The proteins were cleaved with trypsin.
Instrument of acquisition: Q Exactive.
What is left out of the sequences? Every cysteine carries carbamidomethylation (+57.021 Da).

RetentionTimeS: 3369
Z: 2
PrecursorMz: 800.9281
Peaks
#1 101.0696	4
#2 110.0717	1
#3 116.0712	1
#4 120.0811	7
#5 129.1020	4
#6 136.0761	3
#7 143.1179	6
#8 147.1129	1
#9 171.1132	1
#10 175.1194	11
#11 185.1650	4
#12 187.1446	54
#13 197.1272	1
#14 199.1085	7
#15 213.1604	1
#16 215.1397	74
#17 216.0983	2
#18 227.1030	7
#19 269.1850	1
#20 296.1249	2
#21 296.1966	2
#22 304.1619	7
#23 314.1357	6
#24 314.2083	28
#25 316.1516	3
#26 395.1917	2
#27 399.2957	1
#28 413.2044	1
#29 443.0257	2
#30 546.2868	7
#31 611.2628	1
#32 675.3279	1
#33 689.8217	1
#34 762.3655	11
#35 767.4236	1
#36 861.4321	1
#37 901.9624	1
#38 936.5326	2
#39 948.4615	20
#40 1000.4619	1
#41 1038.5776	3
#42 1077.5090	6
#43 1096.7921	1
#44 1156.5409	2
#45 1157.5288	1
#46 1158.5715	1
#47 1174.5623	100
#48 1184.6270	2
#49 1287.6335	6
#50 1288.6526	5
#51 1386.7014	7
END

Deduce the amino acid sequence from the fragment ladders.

The precursor ion (m/z 800.9281, charge 2+) has a neutral mass of 1599.842 Da.

y ladder (C-terminus first), start = water + proton (19.018):
y1 175.1194: +156.1016 = R
y2 304.1619: +129.0425 = E
y4 546.2868: +242.1249 = a gap (could be E + L/I, or K + N, in either order)
y5 675.3279: +129.0411 = E
y6 762.3655: +87.0376 = S
y7 861.4321: +99.0666 = V
y8 948.4615: +87.0294 = S
y9 1077.5090: +129.0475 = E
y10 1174.5623: +97.0533 = P
y11 1287.6335: +113.0712 = L/I
y12 1386.7014: +99.0679 = V
Remaining mass between the last y ion and MH+: 214.15 = a gap (could be L/I + T, in either order)

b ladder, read from the N-terminal end, beginning with a proton (1.007):
b2 215.1397: +214.1324 = a gap (could be L/I + T, in either order)
b3 314.2083: +99.0686 = V

Sequence with mass gaps: <214.1324>VLPESVSE<242.1249>ER. Read L as L or I.

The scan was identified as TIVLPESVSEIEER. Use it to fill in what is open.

TI accounts for the 214.1324 gap (calc. 214.132).
IE accounts for the 242.1249 gap (calc. 242.127).
Total: 1599.836 Da calculated, 1599.842 Da from the precursor.

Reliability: 99%
Ions assigned:
mz,ion
175.1194,y1
185.1650,int IV-CO
187.1446,a2
197.1272,b2-H2O
199.1085,int PE-CO
213.1604,int IV
215.1397,b2
227.1030,int PE
296.1249,int PES-H2O
296.1966,b3-H2O
304.1619,y2
314.1357,int PES
314.2083,b3
316.1516,int ESV
413.2044,int PESV
546.2868,y4
675.3279,y5
762.3655,y6
861.4321,y7
948.4615,y8
1077.5090,y9
1156.5409,y10-H2O
1157.5288,y10-NH3
1174.5623,y10
1287.6335,y11
1386.7014,y12